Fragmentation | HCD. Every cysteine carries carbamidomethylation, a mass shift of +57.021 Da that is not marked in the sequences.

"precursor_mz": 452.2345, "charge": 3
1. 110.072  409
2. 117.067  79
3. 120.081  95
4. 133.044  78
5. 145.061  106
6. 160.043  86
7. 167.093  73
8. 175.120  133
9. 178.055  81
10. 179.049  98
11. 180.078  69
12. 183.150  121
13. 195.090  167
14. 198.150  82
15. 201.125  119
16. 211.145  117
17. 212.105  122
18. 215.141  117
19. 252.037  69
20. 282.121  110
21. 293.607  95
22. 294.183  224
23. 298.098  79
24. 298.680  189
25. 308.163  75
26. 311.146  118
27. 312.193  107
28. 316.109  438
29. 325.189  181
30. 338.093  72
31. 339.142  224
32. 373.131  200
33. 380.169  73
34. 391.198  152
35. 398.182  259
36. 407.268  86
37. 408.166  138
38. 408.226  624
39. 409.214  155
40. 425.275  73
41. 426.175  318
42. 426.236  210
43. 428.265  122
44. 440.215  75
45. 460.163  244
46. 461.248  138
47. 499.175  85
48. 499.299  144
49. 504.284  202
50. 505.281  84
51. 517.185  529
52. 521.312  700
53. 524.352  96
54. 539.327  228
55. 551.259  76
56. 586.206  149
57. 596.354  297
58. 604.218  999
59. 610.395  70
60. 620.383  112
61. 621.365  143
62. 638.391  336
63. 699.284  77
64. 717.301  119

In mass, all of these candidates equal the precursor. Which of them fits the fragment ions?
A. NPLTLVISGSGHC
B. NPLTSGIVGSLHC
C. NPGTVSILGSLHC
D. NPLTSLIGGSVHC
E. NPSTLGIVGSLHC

The answer is A. Series b and y, matched ions: 12 for A, 5 for B, 3 for C, 5 for D and 3 for E.

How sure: 99%
Assignments:
- 179.049: y1
- 316.109: y2
- 373.131: y3
- 460.163: y4
- 517.185: y5
- 604.218: y6
- 717.301: y7
- 212.105: b2
- 325.189: b3
- 426.236: b4
- 539.327: b5
- 638.391: b6
- 298.098: y2-H2O
- 499.175: y5-H2O
- 586.206: y6-H2O
- 293.607: y6-H2O++
- 308.163: b3-NH3
- 408.226: b4-H2O
- 409.214: b4-NH3
- 521.312: b5-H2O
- 620.383: b6-H2O
- 621.365: b6-NH3
- 610.395: a6
- 117.067: int. SG-CO
- 145.061: int. SG
- 167.093: int. GH-CO
- 183.150: int. PL-CO
- 195.090: int. GH
- 201.125: int. IS
- 211.145: int. PL
- 215.141: int. LT
- 282.121: int. SGH
- 294.183: int. PLT-H2O
- 312.193: int. PLT
- 339.142: int. GSGH
- 425.275: int. PLTL
- 110.072: imm H
- 133.044: imm C(cam)